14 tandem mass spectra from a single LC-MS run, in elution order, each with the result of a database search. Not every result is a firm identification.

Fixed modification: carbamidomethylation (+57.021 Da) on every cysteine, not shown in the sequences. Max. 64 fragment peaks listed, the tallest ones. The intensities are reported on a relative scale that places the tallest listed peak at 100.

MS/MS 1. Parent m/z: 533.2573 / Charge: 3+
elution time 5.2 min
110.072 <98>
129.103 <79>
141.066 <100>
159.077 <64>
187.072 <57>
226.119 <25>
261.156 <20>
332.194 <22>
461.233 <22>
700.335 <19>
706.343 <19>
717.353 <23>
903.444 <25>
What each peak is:
- imm. H, 110.072
- y1-H2O, 129.103
- a2, 159.077
- b2, 187.072
- y8, 903.444
- y6, 717.353
- y3, 332.194
- y4, 461.233
- y2, 261.156
- y6-NH3, 700.335
- y13^2+, 706.343
Top hit: ADTAAHQSVQQEANK - strong, 90%

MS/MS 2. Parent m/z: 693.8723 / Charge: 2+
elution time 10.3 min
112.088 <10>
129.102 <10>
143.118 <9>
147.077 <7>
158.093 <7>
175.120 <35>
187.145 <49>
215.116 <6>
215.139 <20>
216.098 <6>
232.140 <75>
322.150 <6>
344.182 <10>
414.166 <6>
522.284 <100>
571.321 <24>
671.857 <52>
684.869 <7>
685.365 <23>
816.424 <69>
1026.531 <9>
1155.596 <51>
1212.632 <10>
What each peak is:
- y10^2+, 522.284
- y2, 232.140
- y8, 816.424
- b11, 1155.596
- a2, 187.145
- y1, 175.120
- b5, 571.321
- prec-NH3^2+, 685.365
- b2, 215.139
- b3, 344.182
- b12, 1212.632
- imm. R-NH3, 112.088
- y10-NH3, 1026.531
- prec-H2O^2+, 684.869
- y1-NH3, 158.093
- y2-NH3, 215.116
Top hit: TLEARPVTASEGR - strong, 90%

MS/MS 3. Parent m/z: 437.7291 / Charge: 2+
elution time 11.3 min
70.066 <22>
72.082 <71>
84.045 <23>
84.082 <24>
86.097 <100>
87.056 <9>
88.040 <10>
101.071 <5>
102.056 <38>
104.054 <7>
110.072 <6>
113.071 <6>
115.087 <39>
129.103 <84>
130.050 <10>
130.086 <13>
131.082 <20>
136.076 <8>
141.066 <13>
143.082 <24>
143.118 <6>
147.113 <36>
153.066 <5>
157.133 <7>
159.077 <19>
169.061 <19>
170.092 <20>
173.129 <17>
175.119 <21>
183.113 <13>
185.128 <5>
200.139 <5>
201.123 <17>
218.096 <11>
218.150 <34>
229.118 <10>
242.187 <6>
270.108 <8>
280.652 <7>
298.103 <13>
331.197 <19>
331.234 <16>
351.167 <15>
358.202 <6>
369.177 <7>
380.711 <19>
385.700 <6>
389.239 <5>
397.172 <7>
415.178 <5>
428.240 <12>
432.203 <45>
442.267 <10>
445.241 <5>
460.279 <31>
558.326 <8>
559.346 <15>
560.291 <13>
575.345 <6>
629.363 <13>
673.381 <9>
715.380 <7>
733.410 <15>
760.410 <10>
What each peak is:
- imm. L/I, 86.097
- y1-H2O, 129.103
- imm. V, 72.082
- a1, 102.056
- y1, 147.113
- y2, 218.150
- y4, 460.279
- imm. K-NH3, 84.082
- imm. E-H2O, 84.045
- b2-H2O, 169.061
- a2, 159.077
- y2-NH3, 201.123
- y3, 331.234
- y5, 559.346
- b3-H2O, 298.103
- y1-NH3, 130.086
- y4-H2O, 442.267
- b4-H2O, 397.172
- y2-H2O, 200.139
- b4, 415.178
Top hit: EGEVEIAK - very strong, 99%

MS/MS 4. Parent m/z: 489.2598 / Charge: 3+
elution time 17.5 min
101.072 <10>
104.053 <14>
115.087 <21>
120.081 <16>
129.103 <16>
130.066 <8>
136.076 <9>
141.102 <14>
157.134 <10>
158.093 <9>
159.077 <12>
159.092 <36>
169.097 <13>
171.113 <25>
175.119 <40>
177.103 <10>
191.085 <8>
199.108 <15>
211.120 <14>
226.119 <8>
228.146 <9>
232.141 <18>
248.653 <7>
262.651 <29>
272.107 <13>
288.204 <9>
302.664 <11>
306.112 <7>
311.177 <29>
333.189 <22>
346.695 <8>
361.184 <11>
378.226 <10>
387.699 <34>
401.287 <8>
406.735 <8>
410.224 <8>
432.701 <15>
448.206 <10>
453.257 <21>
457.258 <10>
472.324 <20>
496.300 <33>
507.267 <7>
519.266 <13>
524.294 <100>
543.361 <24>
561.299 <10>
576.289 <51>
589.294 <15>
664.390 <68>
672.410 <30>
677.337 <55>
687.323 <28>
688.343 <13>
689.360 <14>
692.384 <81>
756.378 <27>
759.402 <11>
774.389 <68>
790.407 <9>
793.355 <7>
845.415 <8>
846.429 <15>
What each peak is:
- b5, 524.294
- b7, 692.384
- y7, 774.389
- a7, 664.390
- y6, 677.337
- y5, 576.289
- y1, 175.119
- imm. W, 159.092
- y7^2+, 387.699
- a5, 496.300
- b6^2+, 311.177
- b5^2+, 262.651
- y7-H2O, 756.378
- internal PT-CO, 171.113
- y3, 333.189
- b4, 453.257
- internal PT, 199.108
- y13-NH3^2+, 689.360
- internal AP-CO, 141.102
- b2-NH3, 211.120
- internal AP, 169.097
- y4, 519.266
- internal TG, 159.077
- b6-NH3^2+, 302.664
- imm. Q, 101.072
- b2, 228.146
- y1-NH3, 158.093
- internal PQ, 226.119
- b7^2+, 346.695
- y10^2+, 507.267
Top hit: ARPQAPAPTGWASR - very strong, 99%

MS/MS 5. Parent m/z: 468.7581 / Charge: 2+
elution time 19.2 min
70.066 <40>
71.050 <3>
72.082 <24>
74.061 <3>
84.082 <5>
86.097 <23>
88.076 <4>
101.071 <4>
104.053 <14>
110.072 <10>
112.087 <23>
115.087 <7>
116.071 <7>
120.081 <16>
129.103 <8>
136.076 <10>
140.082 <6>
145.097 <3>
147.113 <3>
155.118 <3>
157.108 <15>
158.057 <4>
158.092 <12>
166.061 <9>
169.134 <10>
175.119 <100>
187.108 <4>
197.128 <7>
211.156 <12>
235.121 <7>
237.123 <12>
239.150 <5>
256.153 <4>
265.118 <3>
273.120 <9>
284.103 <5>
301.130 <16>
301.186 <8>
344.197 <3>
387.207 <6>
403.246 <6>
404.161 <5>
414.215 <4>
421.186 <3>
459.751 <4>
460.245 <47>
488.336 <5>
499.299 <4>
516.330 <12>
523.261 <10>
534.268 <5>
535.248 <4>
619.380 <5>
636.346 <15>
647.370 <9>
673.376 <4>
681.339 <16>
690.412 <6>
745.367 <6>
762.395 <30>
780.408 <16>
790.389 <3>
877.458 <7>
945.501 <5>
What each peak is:
- y1, 175.119
- prec-NH3^2+, 460.245
- b6, 762.395
- imm. V, 72.082
- imm. R-NH3, 112.087
- imm. L/I, 86.097
- y5, 681.339
- y6, 780.408
- imm. F, 120.081
- y1-H2O, 157.108
- imm. M, 104.053
- y1-NH3, 158.092
- b4, 516.330
- y2-NH3, 273.120
- b5, 647.370
- b6-NH3, 745.367
- b3, 403.246
- y3-NH3, 404.161
- a4, 488.336
- b2-NH3, 239.150
- y4, 534.268
- b4-NH3, 499.299
- prec-H2O^2+, 459.751
- y3, 421.186
Top hit: RVFIMDR - very strong, 99%

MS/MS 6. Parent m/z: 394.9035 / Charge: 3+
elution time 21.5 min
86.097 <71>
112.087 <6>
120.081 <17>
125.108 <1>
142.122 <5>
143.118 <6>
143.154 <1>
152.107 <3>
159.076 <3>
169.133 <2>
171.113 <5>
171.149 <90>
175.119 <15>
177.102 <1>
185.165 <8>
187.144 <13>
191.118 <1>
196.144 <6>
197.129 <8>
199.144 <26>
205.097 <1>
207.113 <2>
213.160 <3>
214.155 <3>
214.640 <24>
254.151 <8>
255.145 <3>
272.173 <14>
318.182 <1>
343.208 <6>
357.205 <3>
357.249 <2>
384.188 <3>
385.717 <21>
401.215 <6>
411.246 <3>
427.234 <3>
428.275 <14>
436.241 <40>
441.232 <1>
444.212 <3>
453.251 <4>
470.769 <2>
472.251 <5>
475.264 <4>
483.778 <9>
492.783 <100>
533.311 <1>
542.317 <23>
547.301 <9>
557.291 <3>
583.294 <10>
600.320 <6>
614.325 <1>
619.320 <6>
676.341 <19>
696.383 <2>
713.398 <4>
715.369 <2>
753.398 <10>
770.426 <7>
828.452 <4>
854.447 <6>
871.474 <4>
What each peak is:
- y9^2+, 492.783
- a2, 171.149
- imm. L/I, 86.097
- y8^2+, 436.241
- b2, 199.144
- y3^2+, 214.640
- y10^2+, 542.317
- y7^2+, 385.717
- y1, 175.119
- y2, 272.173
- y3, 428.275
- y7-NH3, 753.398
- y5-NH3, 583.294
- y9-H2O^2+, 483.778
- internal VL-CO, 185.165
- y7, 770.426
- y8-NH3, 854.447
- internal GL-CO, 143.118
- y5, 600.320
- imm. R-NH3, 112.087
- internal GL, 171.113
- y8, 871.474
- internal VL, 213.160
- y2-NH3, 255.145
- y8-H2O^2+, 427.234
- y6^2+, 357.205
- y3-NH3, 411.246
- internal TG, 159.076
- y6-NH3, 696.383
- y10-H2O^2+, 533.311
Top hit: VVLTGLGDRPR - very strong, 99%

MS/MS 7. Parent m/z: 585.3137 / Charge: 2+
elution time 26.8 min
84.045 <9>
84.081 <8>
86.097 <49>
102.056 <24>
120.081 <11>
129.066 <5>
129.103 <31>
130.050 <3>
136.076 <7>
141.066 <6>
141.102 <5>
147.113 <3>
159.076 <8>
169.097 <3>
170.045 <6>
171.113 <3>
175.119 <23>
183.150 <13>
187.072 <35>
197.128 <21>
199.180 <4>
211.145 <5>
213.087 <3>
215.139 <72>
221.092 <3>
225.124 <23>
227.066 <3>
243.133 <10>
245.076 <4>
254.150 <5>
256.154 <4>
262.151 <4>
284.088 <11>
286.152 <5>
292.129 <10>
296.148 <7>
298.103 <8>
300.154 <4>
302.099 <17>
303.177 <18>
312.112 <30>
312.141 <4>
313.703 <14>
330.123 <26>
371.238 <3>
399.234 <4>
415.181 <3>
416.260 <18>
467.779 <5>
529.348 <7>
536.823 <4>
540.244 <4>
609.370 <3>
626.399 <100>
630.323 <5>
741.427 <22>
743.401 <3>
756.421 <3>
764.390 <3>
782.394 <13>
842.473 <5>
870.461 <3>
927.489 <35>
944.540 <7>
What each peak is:
- y5, 626.399
- a2, 215.139
- imm. L/I, 86.097
- y8, 927.489
- internal GE, 187.072
- a1, 102.056
- b2-H2O, 225.124
- y1, 175.119
- y6, 741.427
- y2, 303.177
- y3, 416.260
- internal GED, 302.099
- y5^2+, 313.703
- internal PI-CO, 183.150
- internal GED-H2O, 284.088
- b2, 243.133
- imm. E-H2O, 84.045
- internal GE-CO, 159.076
- y4, 529.348
- y2-NH3, 286.152
- internal PI, 211.145
- internal ED, 245.076
- b3, 300.154
- y3-NH3, 399.234
- internal ED-H2O, 227.066
- internal LGED, 415.181
- y5-NH3, 609.370
- y7, 870.461
- internal LG, 171.113
- internal DP, 213.087
Top hit: ELGEDPIIQR - very strong, 99%

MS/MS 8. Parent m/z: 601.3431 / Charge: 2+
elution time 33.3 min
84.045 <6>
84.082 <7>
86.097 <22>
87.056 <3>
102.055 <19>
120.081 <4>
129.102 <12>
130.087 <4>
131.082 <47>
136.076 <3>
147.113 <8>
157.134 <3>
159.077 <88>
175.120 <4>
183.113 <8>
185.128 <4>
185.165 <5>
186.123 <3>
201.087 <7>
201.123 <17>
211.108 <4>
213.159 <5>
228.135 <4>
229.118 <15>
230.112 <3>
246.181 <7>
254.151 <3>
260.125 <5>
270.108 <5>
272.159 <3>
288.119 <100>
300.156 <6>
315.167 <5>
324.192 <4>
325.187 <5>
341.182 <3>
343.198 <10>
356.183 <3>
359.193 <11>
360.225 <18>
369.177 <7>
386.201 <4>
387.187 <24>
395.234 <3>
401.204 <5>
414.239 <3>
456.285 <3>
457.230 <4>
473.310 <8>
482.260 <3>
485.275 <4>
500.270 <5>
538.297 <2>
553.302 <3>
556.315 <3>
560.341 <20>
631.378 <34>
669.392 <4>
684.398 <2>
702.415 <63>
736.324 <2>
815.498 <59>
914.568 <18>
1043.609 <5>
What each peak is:
- b3, 288.119
- b2, 159.077
- y7, 702.415
- y8, 815.498
- a2, 131.082
- y6, 631.378
- b4, 387.187
- imm. L/I, 86.097
- y5, 560.341
- imm. E, 102.055
- y3, 360.225
- y9, 914.568
- internal SL, 201.123
- internal EV, 229.118
- y1-H2O, 129.102
- a4, 359.193
- y3-NH3, 343.198
- y1, 147.113
- internal SL-H2O, 183.113
- y4, 473.310
- internal AE, 201.087
- y2, 246.181
- b4-H2O, 369.177
- imm. K-NH3, 84.082
- imm. E-H2O, 84.045
- internal AEV, 300.156
- internal VL-CO, 185.165
- internal SLN, 315.167
- a3, 260.125
- y10, 1043.609
- internal VL, 213.159
- b3-H2O, 270.108
- b5, 500.270
- internal ASLN, 386.201
- y1-NH3, 130.087
- internal LA, 185.128
- internal LN, 228.135
- internal EV-H2O, 211.108
- b6-H2O, 553.302
- internal ASL-H2O, 254.151
- imm. N, 87.056
- internal LA-CO, 157.134
- internal AAS, 230.112
- b5-H2O, 482.260
- y4-NH3, 456.285
- internal ASL, 272.159
- y7-H2O, 684.398
Top hit: SAEVLAASLNVK - very strong, 99%

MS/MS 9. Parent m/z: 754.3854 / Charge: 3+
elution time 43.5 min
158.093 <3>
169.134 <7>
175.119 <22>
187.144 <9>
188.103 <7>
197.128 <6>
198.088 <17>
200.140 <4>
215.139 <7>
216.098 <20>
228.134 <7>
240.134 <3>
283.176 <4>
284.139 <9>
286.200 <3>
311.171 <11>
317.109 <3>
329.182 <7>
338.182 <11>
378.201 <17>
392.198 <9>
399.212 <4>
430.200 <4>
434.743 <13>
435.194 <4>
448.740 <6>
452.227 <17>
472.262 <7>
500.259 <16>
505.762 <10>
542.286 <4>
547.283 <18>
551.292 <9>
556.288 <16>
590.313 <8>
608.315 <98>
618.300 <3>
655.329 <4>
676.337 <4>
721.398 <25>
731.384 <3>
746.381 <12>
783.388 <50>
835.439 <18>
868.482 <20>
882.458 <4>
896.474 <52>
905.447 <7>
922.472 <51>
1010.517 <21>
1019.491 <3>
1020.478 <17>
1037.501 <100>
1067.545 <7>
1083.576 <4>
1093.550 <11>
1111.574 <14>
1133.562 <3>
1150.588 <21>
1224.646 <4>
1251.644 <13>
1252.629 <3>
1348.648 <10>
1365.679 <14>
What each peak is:
- y9, 1037.501
- y5, 608.315
- b9, 896.474
- y8, 922.472
- b8, 783.388
- y6, 721.398
- y1, 175.119
- y10, 1150.588
- b10, 1010.517
- internal NT, 216.098
- a9, 868.482
- b11-H2O^2+, 547.283
- y7, 835.439
- y9-NH3, 1020.478
- internal NT-H2O, 198.088
- y3, 452.227
- b11^2+, 556.288
- b6, 500.259
- y12, 1365.679
- b11, 1111.574
- y11, 1251.644
- internal INT-H2O, 311.171
- b11-H2O, 1093.550
- y2, 338.182
- y12-NH3, 1348.648
- b10^2+, 505.762
- internal PW, 284.139
- internal TI-CO, 187.144
- b8^2+, 392.198
- y4, 551.292
- internal NT-CO, 188.103
- internal TI, 215.139
- internal IN, 228.134
- y8-NH3, 905.447
- internal INT, 329.182
- a6, 472.262
- internal TI-H2O, 197.128
- b9^2+, 448.740
- internal IN-CO, 200.140
- b12, 1224.646
- a11, 1083.576
- y3-NH3, 435.194
- b5, 399.212
- y10-NH3, 1133.562
- a3, 158.093
- internal DSN, 317.109
- y9-H2O, 1019.491
Top hit: GAGGRTPWINTIDSNIGVNYR - very strong, 99%

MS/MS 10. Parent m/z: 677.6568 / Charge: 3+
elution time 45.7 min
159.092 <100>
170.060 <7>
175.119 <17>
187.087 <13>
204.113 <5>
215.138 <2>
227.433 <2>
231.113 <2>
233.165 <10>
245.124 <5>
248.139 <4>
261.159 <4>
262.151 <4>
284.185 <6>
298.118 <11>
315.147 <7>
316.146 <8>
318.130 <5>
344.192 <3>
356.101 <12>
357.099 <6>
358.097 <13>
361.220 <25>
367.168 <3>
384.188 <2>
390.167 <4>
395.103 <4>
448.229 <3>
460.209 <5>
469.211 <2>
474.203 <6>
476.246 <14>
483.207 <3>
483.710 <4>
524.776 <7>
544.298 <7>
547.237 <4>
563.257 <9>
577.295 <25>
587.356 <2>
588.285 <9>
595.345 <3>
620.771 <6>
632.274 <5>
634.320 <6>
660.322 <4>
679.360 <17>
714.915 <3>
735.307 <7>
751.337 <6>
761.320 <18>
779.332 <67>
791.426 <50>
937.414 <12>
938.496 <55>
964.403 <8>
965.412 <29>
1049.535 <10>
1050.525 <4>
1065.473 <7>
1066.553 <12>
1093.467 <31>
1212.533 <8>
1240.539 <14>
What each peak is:
- imm. W, 159.092
- b7, 779.332
- y8, 938.496
- y7, 791.426
- b9, 1093.467
- b8, 965.412
- y5, 577.295
- y3, 361.220
- b7-H2O, 761.320
- y1, 175.119
- y4, 476.246
- b10, 1240.539
- y9, 1066.553
- a8, 937.414
- internal FI-CO, 233.165
- y9-NH3, 1049.535
- b5, 563.257
- internal WQ, 315.147
- y9-H2O^2+, 524.776
- a9, 1065.473
- b10^2+, 620.771
- a7, 751.337
- b8-H2O^2+, 474.203
- y2-NH3, 245.124
- internal TTD, 318.130
- y2, 262.151
- internal FI, 261.159
- b7^2+, 390.167
- b9^2+, 547.237
- b8^2+ iso1, 483.710
- b8^2+, 483.207
- b4, 448.229
- y3-NH3, 344.192
- internal IT, 215.138
Top hit: RGAYDDTWQFITTDVSR - very strong, 99%

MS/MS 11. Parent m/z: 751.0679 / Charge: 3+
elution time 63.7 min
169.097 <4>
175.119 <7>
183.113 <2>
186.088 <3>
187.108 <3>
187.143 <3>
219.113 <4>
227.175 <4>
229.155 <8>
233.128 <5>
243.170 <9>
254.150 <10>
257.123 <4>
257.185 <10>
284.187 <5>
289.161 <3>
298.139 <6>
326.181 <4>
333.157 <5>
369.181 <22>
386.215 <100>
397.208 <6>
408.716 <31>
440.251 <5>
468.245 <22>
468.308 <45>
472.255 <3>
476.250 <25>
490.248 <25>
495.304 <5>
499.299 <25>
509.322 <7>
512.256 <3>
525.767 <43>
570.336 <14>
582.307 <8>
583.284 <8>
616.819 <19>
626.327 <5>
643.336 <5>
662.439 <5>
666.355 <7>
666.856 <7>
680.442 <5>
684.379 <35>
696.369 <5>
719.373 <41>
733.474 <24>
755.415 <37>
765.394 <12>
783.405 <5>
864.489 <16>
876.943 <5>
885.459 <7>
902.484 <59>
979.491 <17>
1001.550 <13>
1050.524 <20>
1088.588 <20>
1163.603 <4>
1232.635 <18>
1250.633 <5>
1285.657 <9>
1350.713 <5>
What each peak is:
- y4, 386.215
- y9, 902.484
- b8, 719.373
- y8, 755.415
- y7, 684.379
- y5, 499.299
- b5, 468.245
- b11, 1050.524
- y11, 1088.588
- b13-H2O, 1232.635
- b10, 979.491
- y6, 570.336
- y10, 1001.550
- internal PPGPYA, 583.284
- y1, 175.119
- y9-NH3, 885.459
- internal PAE, 298.139
- b4, 397.208
- internal FAN, 333.157
- a5, 440.251
- b13, 1250.633
- internal PA, 169.097
- internal ANA, 257.123
- internal FA, 219.113
- b12, 1163.603
- y3, 289.161
- internal AN, 186.088
- internal SV, 187.108
Top hit: VPAEAPPGPYALSVFANAIPGGR - strong, 95%

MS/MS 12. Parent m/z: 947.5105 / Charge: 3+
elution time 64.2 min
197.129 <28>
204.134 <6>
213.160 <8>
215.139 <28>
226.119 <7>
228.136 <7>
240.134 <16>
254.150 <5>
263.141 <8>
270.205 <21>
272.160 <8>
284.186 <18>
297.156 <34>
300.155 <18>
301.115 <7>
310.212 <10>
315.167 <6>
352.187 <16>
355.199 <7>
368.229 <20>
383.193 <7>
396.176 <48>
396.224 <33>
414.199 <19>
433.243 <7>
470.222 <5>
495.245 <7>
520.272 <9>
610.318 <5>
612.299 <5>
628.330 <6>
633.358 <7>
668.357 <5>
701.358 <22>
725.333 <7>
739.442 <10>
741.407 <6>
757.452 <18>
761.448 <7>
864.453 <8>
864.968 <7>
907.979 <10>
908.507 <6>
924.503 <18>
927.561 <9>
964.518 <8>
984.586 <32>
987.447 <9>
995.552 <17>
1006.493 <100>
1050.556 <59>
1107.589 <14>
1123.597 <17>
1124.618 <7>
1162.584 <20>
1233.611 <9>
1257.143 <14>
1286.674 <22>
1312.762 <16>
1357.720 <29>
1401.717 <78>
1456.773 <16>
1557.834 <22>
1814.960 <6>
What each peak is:
- y20^2+, 1050.556
- y12, 1357.720
- b2, 215.139
- b2-H2O, 197.129
- y14, 1557.834
- y11, 1286.674
- internal LGEN, 414.199
- y8, 924.503
- internal LGE, 300.155
- y9, 995.552
- y10, 1123.597
- y13, 1456.773
- y24^2+, 1257.143
- b3-H2O, 310.212
- y17^2+, 907.979
- y5, 520.272
- internal TLG, 272.160
- y16^2+, 864.453
- y18^2+, 964.518
- internal GEN, 301.115
- y4, 433.243
- y7, 761.448
- y6, 633.358
- b7, 741.407
- y17, 1814.960
- y2, 204.134
- y3-NH3, 315.167
- b6, 628.330
- internal TLG-H2O, 254.150
- b6-H2O, 610.318
Top hit: LTLGENIGDLSGLTVAYQAYKLSTQGK - very strong, 99%

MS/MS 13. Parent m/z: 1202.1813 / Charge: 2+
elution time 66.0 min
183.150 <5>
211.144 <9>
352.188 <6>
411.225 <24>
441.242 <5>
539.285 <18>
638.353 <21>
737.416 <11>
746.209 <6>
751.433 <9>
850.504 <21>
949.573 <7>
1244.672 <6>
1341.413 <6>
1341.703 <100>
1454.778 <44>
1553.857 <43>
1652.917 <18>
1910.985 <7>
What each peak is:
- y12, 1341.703
- y13, 1454.778
- y14, 1553.857
- internal PLAE, 411.225
- b9, 850.504
- internal PLAEGA, 539.285
- y15, 1652.917
- internal PL, 211.144
- b8, 751.433
- b10, 949.573
- internal PL-CO, 183.150
Top hit: LVPLAEGAVVLPGDEVEVQLSLR - weak, 60%

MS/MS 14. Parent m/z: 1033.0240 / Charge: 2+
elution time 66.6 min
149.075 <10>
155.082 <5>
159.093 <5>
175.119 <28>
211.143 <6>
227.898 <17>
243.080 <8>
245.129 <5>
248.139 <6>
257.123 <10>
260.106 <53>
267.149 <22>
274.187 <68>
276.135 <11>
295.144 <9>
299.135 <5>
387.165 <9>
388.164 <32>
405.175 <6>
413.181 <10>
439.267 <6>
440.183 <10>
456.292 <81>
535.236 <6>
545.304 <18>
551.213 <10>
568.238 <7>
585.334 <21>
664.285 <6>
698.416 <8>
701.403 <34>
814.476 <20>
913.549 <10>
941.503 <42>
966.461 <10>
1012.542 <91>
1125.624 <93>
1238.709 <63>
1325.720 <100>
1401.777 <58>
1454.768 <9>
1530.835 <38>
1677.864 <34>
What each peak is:
- y10, 1125.624
- y9, 1012.542
- y4, 456.292
- y11, 1238.709
- y12, 1401.777
- b2, 260.106
- y8, 941.503
- y13, 1530.835
- y14, 1677.864
- b3, 388.164
- y1, 175.119
- y5, 585.334
- internal QF, 276.135
- internal QQ, 257.123
- internal FEY, 440.183
- internal QFE-H2O, 387.165
- y6, 698.416
- b2-NH3, 243.080
- internal QFEY, 568.238
- b4, 535.236
- internal QFE, 405.175
- internal PL, 211.143
- b5, 664.285
- y4-NH3, 439.267
- internal QF-CO, 248.139
Top hit: MQQFEYIIANELEPLAR - very strong, 99%

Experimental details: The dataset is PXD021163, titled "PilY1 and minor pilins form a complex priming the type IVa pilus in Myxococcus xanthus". The specimen is from Myxococcus xanthus DK 1622. Recorded for this sample: strain: DK1622 derivative. The proteins underwent trypsin digestion. Acquired on Q Exactive.